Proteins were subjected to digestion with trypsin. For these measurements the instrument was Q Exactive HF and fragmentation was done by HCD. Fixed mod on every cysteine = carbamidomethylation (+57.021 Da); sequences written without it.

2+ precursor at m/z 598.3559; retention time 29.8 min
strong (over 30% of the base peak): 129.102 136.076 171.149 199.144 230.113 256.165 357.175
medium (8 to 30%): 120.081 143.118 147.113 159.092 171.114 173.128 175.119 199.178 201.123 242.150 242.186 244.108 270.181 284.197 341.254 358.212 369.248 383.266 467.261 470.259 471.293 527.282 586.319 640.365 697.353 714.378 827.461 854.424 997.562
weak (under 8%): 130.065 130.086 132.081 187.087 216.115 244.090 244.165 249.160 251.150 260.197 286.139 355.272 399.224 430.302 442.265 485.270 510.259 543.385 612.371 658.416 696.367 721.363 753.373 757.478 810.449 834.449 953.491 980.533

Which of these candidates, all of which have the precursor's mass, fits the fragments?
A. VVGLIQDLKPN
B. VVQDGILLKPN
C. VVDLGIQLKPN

Option: A; peptide: VVGLIQDLKPN. Count of matched b and y ions: 10 for A, 5 for B and 5 for C.

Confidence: 99%
Annotated peaks: 230.113 y2 | 358.212 y3 | 471.293 y4 | 586.319 y5 | 714.378 y6 | 827.461 y7 | 997.562 y9 | 199.144 b2 | 256.165 b3 | 369.248 b4 | 696.367 y6-H2O | 697.353 y6-NH3 | 980.533 y9-NH3 | 171.149 a2 | 341.254 a4 | 143.118 internal GL-CO | 171.114 internal GL | 242.150 internal IQ | 242.186 internal LK | 270.181 internal VGL | 284.197 internal GLI | 357.175 internal IQD | 383.266 internal VGLI | 470.259 internal LIQD | 485.270 internal QDLK